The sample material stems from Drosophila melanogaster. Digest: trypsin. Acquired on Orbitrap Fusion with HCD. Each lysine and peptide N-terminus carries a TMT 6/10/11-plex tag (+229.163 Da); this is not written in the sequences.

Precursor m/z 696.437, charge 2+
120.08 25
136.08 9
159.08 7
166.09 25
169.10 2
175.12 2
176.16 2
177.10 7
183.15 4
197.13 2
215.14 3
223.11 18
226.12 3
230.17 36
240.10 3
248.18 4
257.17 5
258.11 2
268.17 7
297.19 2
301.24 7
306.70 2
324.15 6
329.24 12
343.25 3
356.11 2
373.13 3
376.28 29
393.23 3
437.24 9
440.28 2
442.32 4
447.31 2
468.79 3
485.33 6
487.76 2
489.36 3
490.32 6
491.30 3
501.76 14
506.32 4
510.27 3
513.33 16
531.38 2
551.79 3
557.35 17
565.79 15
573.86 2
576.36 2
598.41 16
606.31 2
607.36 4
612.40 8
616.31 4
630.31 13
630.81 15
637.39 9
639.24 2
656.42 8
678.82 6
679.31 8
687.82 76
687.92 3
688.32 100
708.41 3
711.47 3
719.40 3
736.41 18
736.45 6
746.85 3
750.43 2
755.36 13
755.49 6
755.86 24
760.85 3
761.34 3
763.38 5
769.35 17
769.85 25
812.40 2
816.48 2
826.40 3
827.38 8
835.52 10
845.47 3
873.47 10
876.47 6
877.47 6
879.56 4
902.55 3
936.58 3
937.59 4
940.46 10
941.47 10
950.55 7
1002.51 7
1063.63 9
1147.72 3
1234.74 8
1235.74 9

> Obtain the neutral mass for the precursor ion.
The value is 1390.859 Da, the product of (m/z − 1.00728) and 2.

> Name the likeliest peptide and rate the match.
1) VIDVVFNK - confident

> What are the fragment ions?
F immonium (120.08) | whole tag (230.17) | a1 (301.24) | b1 (329.24) | y1 (376.28) | b2 (442.32) | y2 (490.32) | b3 (557.35) | y3 (637.39) | b4 (656.42) | prec-NH3^2 (687.92) | y4 (736.45) | b5 (755.49) | y5 (835.52) | b6 (902.55) | y6 (950.55) | y7 (1063.63)

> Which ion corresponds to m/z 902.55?
The annotation at m/z 902.55 is b6, which stands for the first 6 residues (VIDVVF), charge 1+.